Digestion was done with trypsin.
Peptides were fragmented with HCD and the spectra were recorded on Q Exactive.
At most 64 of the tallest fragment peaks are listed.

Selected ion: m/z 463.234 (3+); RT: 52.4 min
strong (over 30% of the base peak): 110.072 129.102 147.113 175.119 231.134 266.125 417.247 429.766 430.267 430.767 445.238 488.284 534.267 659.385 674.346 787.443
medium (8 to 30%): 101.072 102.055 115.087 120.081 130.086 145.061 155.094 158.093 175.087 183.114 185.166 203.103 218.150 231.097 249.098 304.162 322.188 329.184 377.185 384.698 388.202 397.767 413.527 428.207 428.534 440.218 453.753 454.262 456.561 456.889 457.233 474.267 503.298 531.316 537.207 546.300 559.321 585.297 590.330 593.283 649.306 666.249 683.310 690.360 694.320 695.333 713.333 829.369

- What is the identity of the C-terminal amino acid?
  Arginine, i.e. R.

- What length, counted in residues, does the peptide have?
  It contains 12 residues.

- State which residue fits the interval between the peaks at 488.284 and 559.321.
  The separation is 71.037, consistent with alanine (A) at residue mass 71.037.

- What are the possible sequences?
  KEAQQEDAALER - 99%

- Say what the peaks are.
  175.12 is y1 | 304.16 is y2 | 417.25 is y3 | 488.28 is y4 | 559.32 is y5 | 674.35 is y6 | 329.18 is b3 | 585.30 is b5 | 829.37 is b7 | 158.09 is y1-NH3 | 440.22 is b4-NH3 | 101.07 is Imm-Q | 102.06 is Imm-E

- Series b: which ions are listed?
  b3, b5 and b7.

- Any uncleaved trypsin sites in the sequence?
  1 in total, after K1.